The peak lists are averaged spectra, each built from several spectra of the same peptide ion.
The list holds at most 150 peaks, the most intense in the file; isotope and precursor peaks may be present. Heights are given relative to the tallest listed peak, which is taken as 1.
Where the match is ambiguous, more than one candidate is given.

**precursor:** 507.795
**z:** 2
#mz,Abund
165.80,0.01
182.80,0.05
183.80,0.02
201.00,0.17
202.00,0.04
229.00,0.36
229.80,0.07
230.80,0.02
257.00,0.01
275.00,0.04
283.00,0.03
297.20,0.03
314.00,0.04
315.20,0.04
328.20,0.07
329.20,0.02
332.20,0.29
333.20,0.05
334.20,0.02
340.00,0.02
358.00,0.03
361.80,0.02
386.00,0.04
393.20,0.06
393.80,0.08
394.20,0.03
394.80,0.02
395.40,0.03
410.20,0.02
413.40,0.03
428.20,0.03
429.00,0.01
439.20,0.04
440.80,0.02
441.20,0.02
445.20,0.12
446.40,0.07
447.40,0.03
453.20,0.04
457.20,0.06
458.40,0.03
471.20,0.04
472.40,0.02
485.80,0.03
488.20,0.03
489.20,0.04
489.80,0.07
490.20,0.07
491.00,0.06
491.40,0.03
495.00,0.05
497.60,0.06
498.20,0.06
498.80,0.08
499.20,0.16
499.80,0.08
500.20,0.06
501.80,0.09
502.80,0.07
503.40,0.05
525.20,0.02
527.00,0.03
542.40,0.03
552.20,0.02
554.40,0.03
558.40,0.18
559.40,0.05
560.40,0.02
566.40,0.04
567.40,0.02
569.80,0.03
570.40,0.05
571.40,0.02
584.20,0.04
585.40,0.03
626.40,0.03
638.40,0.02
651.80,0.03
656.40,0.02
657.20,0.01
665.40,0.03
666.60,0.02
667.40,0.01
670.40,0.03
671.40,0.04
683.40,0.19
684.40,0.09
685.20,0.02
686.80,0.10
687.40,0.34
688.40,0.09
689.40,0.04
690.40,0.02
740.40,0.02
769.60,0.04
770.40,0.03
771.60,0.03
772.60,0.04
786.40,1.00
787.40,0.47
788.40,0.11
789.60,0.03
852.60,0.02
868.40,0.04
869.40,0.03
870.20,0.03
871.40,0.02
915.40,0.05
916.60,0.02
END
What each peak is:
- y3, 332.20
- y4, 445.20
- y5, 558.40
- y6, 687.40
- y7, 786.40
- b2, 229.00
- b3, 328.20
- b4, 457.20
- b5, 570.40
- b6, 683.40
- b7, 740.40
- b8, 868.40
- y4-17, 428.20
- y6-17, 670.40
- b4-18, 439.20
- b6-18, 665.40
- a2, 201.00
- y5 13C, 559.40
- b5 13C, 571.40
- b6 13C, 684.40
- y6 13C, 688.40
- y7 13C, 787.40
ID: VEVELLGQK
Certainty: 0.99
Mods: none
Chemical formula: C45H79N11O15
Calculated mass: 1013.5757 Da
Matched intensity: 53%
Cleavages seen: 7 of 8

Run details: Sample species: Danio rerio. Which fragmentation method? CID. Fragment masses are of low resolution, good to about 0.5 m/z.